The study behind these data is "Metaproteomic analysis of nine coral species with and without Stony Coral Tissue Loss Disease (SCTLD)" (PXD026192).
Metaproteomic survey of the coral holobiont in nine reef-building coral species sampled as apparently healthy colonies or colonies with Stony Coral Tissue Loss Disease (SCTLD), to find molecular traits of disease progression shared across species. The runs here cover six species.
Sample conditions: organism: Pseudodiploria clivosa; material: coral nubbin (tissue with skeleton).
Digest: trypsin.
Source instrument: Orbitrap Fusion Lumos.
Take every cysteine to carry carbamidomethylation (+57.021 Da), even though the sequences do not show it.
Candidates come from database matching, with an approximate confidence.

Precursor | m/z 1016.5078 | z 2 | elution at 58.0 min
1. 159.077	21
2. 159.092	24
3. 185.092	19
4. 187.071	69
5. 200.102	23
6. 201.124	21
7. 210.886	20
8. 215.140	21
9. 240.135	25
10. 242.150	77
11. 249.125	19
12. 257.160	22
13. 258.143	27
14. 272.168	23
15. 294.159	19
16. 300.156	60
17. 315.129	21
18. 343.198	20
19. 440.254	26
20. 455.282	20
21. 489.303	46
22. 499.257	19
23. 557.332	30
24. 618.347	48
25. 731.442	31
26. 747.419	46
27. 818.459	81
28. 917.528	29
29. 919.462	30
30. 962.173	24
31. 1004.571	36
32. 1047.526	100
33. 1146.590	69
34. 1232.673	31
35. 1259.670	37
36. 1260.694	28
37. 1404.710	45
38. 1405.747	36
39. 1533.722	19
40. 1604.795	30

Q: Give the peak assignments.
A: y7 = 818.46; int LQ = 242.15; b2 = 187.07; b3 = 300.16; y5 = 618.35; y4 = 489.30; y13 = 1404.71; y9 = 1004.57; y6 = 731.44; y11 = 1232.67; y15 = 1604.80; y8 = 917.53; y2-NH3 = 258.14; int QA = 200.10; y2-H2O = 257.16; int LS = 201.12; int TL = 215.14; a2 = 159.08; int TLQ = 343.20; b5 = 499.26

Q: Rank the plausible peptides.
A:
  N(deam)ALQAEGDDLSVSLETLQK [98%]

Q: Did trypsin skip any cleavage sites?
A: Zero missed sites.

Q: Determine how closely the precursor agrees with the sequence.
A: By calculation the m/z is 1016.5077, which means an error of +0.1 ppm.

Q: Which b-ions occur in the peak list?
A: b2, b3 and b5.

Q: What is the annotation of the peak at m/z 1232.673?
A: m/z 1232.673 is assigned as y11, that is, the last 11 residues (DLSVSLETLQK), charge 1+.